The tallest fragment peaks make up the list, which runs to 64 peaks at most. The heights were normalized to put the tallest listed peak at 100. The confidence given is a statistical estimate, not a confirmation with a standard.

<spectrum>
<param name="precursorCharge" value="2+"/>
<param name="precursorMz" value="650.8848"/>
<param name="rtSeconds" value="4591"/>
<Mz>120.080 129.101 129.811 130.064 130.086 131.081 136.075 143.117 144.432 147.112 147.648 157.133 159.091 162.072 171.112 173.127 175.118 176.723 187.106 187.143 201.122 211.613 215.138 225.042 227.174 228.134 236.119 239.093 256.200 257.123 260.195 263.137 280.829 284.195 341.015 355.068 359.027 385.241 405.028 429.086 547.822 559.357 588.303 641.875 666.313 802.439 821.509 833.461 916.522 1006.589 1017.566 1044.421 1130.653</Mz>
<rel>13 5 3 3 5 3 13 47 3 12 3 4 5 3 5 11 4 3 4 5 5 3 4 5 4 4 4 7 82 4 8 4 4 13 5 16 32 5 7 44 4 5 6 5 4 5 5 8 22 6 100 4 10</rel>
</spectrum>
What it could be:
* (cam)-LITTQQWLIK	0.90
Modifications: carbamidomethylation on the N-terminus
Calculated monoisotopic mass: 1299.7551 Da
Precursor error: -0.0 ppm
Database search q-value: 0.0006
Organism: Homo sapiens
Precursor neutral mass: 1299.755 Da
Residues the ladder does not order: T4-Q6, W7-L8
Fragment annotation: [(129.101, "y1-H2O"), (130.086, "y1-NH3"), (143.117, "a1"), (147.112, "y1"), (159.091, "W immonium"), (171.112, "b1"), (187.143, "int. IT-CO"), (215.138, "int. IT"), (227.174, "int. LI"), (256.200, "a2"), (257.123, "int. QQ"), (260.195, "y2"), (284.195, "b2"), (385.241, "b3"), (559.357, "y4"), (641.875, "precursor-H2O 2+"), (916.522, "y7"), (1017.566, "y8"), (1130.653, "y9")]

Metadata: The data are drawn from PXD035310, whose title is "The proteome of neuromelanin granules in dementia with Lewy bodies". Sample: Homo sapiens. Cleaved with trypsin. Spectra from Orbitrap Fusion Lumos, fragmentation method HCD.